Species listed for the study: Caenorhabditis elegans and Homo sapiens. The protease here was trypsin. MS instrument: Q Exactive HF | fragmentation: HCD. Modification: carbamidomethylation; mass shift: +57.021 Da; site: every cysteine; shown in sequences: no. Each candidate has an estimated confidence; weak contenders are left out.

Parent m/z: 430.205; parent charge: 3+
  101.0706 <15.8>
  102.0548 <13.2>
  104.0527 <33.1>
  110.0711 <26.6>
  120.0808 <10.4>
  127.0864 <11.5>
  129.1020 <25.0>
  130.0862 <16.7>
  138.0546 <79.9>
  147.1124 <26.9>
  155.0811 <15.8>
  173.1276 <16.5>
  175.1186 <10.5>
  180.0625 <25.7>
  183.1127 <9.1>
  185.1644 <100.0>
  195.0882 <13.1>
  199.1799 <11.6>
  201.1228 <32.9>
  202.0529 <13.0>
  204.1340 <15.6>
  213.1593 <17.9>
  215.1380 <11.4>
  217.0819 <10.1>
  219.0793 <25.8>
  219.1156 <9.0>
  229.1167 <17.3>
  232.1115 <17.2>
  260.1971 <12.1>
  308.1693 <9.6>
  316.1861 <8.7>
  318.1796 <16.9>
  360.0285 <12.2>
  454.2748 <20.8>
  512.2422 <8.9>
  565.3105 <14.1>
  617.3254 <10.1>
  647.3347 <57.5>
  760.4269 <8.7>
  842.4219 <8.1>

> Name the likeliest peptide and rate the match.
* AM(ox)VEEMQGHLK (prob. 99%)

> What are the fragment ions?
104.05 imm M
147.11 y(1)
110.07 imm H
219.08 b(2)
129.10 y(1)-H2O
454.27 y(4)
130.09 y(1)-NH3
155.08 b(2)-CH4SO
101.07 imm Q
565.31 y(5)-NH3
102.05 imm E
260.20 y(2)
308.17 GHL internal
842.42 y(7)

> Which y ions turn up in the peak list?
y1, y2, y4 and y7.

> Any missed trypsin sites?
The peptide contains none.

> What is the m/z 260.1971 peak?
The ion y(2) accounts for m/z 260.1971: the last 2 residues (LK), charge 1+.